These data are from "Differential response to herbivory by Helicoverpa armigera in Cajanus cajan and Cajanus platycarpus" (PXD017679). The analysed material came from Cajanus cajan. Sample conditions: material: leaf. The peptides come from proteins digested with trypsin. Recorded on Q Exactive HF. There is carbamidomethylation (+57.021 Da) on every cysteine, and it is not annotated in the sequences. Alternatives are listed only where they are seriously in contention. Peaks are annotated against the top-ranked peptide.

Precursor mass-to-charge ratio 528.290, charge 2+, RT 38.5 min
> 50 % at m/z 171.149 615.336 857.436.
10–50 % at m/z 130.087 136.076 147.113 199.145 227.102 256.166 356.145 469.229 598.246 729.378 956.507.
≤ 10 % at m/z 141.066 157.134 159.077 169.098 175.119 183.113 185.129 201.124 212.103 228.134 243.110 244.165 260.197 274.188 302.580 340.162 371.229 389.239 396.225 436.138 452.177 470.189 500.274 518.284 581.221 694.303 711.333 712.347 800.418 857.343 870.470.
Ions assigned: 147.113 -> y1+ +K, 260.197 -> y2+ +I, 389.239 -> y3+ +E, 518.284 -> y4+ +E, 615.336 -> y5+ +P, 729.378 -> y6+ +N, 800.418 -> y7+ +A, 857.436 -> y8+ +G, 956.507 -> y9+ +V, 199.145 -> b2+ +VV, 256.166 -> b3+ +G, 130.087 -> y1-NH3+, 371.229 -> y3-H2O+, 500.274 -> y4-H2O+, 712.347 -> y6-NH3+, 171.149 -> a2+, 212.103 -> int(NP), 227.102 -> int(PE), 228.134 -> int(VGA), 243.110 -> int(GAN), 340.162 -> int(GANP), 356.145 -> int(PEE), 469.229 -> int(PEEI), 470.189 -> int(NPEE)
ID: VVGANPEEIK
Est. probability: 99%
Modified residues: none
Formula: C46H78N12O16
Protein: Thioredoxin-like 4 (KK1_029838, A0A151S0X5)
Protein positions: 100-109
Neutral mass: 1054.565 Da
Residues the ladder does not order: none